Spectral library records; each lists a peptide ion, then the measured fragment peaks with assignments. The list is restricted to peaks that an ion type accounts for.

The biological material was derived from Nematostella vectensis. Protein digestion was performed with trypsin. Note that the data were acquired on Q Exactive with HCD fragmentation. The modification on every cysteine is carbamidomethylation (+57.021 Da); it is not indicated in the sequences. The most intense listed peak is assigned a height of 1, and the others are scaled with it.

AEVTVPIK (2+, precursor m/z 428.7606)
70.066,"0.30" = imm P|72.081,"0.65" = imm V|74.061,"0.03" = imm T|84.045,"0.04" = imm E-H2O|84.081,"0.71" = imm K-NH3|
86.097,"0.62" = imm L/I|102.055,"0.29" = imm E|129.102,"0.61" = y1-H2O+|130.087,"0.05" = y1-NH3+|147.113,"0.34" = y1+|
173.092,"1.00" = a2+|173.128,"0.04" = internal VT-CO|183.077,"0.03" = b2-H2O+|183.113,"0.08" = internal VT-H2O|183.149,"0.13" = internal PI-CO|
197.128,"0.03" = internal VP|201.087,"0.87" = b2+|201.123,"0.14" = internal VT|211.144,"0.13" = internal PI|260.196,"0.04" = y2+|
300.155,"0.03" = b3+|357.249,"0.91" = y3+|383.193,"0.03" = b4-H2O+|401.201,"0.03" = b4+|456.313,"0.09" = y4+|
557.366,"0.24" = y5+|656.434,"0.33" = y6+
Assignment confidence: high, 99%

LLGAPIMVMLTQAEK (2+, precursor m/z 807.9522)
129.102,"0.20" = y1-H2O+|130.086,"0.05" = y1-NH3+|147.113,"0.07" = y1+|169.097,"0.05" = internal AP|171.113,"0.08" = internal LG|
183.149,"0.43" = internal PI-CO|199.180,"0.65" = a2+|211.144,"0.31" = internal PI|226.118,"0.10" = internal GAP|227.175,"0.50" = b2+|
242.150,"0.26" = internal LGA|284.197,"1.00" = b3+|327.238,"0.32" = a4+|339.203,"0.03" = internal LGAP|342.184,"0.16" = internal PIM|
347.191,"0.03" = y3+|355.233,"0.16" = b4+|441.253,"0.10" = internal PIMV|475.250,"0.11" = y4+|572.294,"0.06" = internal PIMVM|
576.299,"0.20" = y5+|630.836,"0.29" = y11++|685.378,"0.07" = internal PIMVML|689.385,"0.15" = y6+|820.419,"0.31" = y7+|
919.488,"0.24" = y8+|1050.530,"0.39" = y9+|1163.612,"0.09" = y10+|1260.667,"0.92" = y11+|1388.727,"0.24" = y13+
Assignment confidence: high, 99%

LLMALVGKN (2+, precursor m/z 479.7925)
72.081,"0.46" = imm V|84.081,"0.02" = imm K-NH3|86.097,"1.00" = imm L/I|87.056,"0.02" = imm N|104.053,"0.08" = imm M|
129.102,"0.25" = internal VG-CO|133.061,"0.03" = y1+|157.097,"0.02" = internal VG|157.133,"0.04" = internal AL-CO|185.129,"0.02" = internal AL|
186.123,"0.14" = internal GK|199.180,"0.44" = a2+|203.084,"0.03" = internal MA|227.175,"0.30" = b2+|261.156,"0.04" = y2+|
285.192,"0.07" = internal VGK|316.167,"0.08" = internal LMA|318.177,"0.12" = y3+|415.237,"0.02" = internal MALV|417.245,"0.07" = y4+|
429.253,"0.02" = b4+|530.325,"0.03" = y5+|601.365,"0.09" = y6+|732.400,"0.16" = y7+
Assignment confidence: high, 99%

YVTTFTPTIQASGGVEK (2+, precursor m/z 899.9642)
129.102,"1.00" = y1-H2O+|136.076,"0.34" = imm Y|235.144,"0.46" = a2+|263.139,"0.29" = b2+|332.161,"0.23" = internal TTF-H2O|
346.175,"0.10" = b3-H2O+|350.172,"0.04" = internal TTF|447.223,"0.14" = b4-H2O+|451.215,"0.06" = internal TTFT|489.264,"0.05" = y5+|
543.794,"0.05" = y11++|576.291,"0.15" = y6+|594.295,"0.09" = b5-H2O+|647.335,"0.19" = y7+|775.389,"0.12" = y8+|
888.476,"0.05" = y9+|891.459,"0.11" = prec-NH3++|1086.578,"0.91" = y11+|1187.625,"0.42" = y12+|1334.687,"0.18" = y13+|
1435.734,"0.09" = y14+|1536.797,"0.16" = y15+
Assignment confidence: high, 99%